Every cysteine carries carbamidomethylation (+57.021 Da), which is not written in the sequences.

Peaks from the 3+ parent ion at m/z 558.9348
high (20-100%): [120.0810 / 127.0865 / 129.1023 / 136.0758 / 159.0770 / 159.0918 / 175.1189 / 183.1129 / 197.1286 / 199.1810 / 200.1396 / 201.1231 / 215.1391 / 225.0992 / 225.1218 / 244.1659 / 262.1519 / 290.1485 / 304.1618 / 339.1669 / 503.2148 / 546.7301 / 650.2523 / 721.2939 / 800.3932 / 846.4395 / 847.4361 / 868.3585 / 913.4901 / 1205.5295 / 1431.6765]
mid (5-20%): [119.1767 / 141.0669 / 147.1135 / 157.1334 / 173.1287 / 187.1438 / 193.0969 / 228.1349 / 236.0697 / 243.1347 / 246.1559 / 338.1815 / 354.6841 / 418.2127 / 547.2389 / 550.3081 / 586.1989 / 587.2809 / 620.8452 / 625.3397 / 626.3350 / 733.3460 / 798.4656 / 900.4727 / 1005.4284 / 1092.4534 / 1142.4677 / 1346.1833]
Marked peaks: 175.1189 -> y1 +R; 304.1618 -> y2 +E; 650.2523 -> y5 +CAD; 721.2939 -> y6 +A; 868.3585 -> y7 +F; 1005.4284 -> y8 +H; 503.2148 -> y8^2; 1092.4534 -> y9 +S; 546.7301 -> y9^2; 1205.5295 -> y10 +I; 243.1347 -> b2 +EL; 225.1218 -> b2-18; 339.1669 -> b3-18; 215.1391 -> a2; 173.1287 -> IS-28 internal; 183.1129 -> IS-18 internal; 200.1396 -> LN-28 internal; 201.1231 -> IS internal; 225.0992 -> SH internal; 228.1349 -> LN internal; 338.1815 -> ISH internal; 120.0810 -> imm F
Candidate sequences:
- ELNLISHFACADER - near certain, 99%
Modified residues: only the fixed ones
Formula: C71H111N21O24S
Error: -0.3 ppm
Matched intensity: 51%
Protein: Alanine racemase, biosynthetic (alr, Q9HUN4)
Species: Pseudomonas aeruginosa
Order not fixed by the main ion series: E1-L2, N3-L4, C10-D12

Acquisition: Organism(s): Pseudomonas aeruginosa BWHPSA046. Sample details: strain: PAO1; material: total cell lysate; extract: streptavidin enrichment of desthiobiotin-clicked proteins. Protease used: trypsin. Acquisition instrument: Q Exactive Plus. These are deconvoluted peaks, so an ion of higher charge, the precursor included, can appear at its 1+ m/z.